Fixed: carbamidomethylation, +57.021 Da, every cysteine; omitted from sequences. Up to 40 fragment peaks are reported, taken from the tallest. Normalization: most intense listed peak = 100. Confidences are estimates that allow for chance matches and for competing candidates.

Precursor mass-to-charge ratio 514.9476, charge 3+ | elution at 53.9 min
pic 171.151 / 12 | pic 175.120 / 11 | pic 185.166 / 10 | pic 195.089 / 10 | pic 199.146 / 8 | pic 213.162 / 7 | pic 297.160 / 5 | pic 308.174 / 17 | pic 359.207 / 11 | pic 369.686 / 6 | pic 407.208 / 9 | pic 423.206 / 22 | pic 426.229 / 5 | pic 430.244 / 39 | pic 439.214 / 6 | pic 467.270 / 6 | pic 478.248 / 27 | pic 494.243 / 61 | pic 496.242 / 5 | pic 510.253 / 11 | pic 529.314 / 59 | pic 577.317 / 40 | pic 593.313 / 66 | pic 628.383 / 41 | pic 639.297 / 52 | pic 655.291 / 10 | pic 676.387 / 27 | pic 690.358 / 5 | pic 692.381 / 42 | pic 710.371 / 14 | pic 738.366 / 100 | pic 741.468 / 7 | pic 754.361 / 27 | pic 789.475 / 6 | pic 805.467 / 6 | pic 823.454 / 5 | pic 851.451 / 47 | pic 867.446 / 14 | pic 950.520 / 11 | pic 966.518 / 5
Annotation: 175.120 y1 +R, 423.206 y3 +TM[+15.9949], 494.243 y4 +A, 593.313 y5 +V, 297.160 y5^2+, 692.381 y6 +V, 805.467 y7 +I, 195.089 b2 +GH, 308.174 b3 +L, 439.214 b4 +M, 510.253 b5 +A, 639.297 b6 +E, 738.366 b7 +V, 369.686 b7^2+, 851.451 b8 +I, 426.229 b8^2+, 950.520 b9 +V, 359.207 y3-64, 430.244 y4-64, 529.314 y5-64, 628.383 y6-64, 741.468 y7-64, 710.371 a7, 823.454 a8, 171.151 int(VV-28), 185.166 int(VI-28), 199.146 int(VV), 213.162 int(VI)
Candidate: GHLMAEVIVVATM[+15.9949]R
Assignment confidence: 0.99
Alternative assignments: none found
Mods: oxidation on M13 | Mass error: +9.8 ppm | Matched intensity: 79% | Protein's organism: Homo sapiens | Neutral mass: 1541.821 Da

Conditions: The sample originates from Homo sapiens. Enzymatic digestion was performed using trypsin. The technique used to fragment the peptides was HCD.